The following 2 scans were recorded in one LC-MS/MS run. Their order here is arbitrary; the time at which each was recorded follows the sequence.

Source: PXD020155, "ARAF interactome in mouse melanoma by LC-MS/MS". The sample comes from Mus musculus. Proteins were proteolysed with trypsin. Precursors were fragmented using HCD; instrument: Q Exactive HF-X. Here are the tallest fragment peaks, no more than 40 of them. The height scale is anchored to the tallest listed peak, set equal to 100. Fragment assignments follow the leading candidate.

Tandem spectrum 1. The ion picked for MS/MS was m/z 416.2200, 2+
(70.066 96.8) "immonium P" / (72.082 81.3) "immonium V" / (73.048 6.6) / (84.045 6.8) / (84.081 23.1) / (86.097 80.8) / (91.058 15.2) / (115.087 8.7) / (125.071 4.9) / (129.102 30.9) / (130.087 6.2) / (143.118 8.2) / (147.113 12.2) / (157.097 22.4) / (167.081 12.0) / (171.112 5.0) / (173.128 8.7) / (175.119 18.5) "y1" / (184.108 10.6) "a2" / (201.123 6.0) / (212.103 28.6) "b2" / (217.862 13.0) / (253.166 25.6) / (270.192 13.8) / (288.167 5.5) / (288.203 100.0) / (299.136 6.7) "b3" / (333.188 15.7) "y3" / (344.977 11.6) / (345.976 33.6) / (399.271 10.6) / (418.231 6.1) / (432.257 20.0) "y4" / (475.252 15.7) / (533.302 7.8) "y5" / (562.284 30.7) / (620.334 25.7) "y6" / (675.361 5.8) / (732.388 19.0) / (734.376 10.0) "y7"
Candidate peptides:
  PNSTVSAR (99%)
RT: 24.6 min

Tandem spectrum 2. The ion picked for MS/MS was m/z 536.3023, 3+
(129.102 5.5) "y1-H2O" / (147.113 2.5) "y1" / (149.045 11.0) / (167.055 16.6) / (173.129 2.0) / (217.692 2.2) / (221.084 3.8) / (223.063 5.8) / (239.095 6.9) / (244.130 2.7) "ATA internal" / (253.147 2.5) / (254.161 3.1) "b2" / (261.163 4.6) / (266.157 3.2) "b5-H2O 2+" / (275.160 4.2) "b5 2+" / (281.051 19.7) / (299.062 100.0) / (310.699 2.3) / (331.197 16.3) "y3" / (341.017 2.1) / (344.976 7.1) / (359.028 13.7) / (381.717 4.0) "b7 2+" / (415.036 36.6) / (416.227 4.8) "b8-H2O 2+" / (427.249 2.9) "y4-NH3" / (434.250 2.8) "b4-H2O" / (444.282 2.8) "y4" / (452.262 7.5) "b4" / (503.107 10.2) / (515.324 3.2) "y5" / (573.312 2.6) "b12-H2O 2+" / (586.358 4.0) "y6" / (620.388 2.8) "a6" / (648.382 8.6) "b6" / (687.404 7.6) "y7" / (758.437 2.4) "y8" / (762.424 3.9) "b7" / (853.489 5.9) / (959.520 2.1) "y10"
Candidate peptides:
  PRPTPVNSATAALPSK (99%)
RT: 38.3 min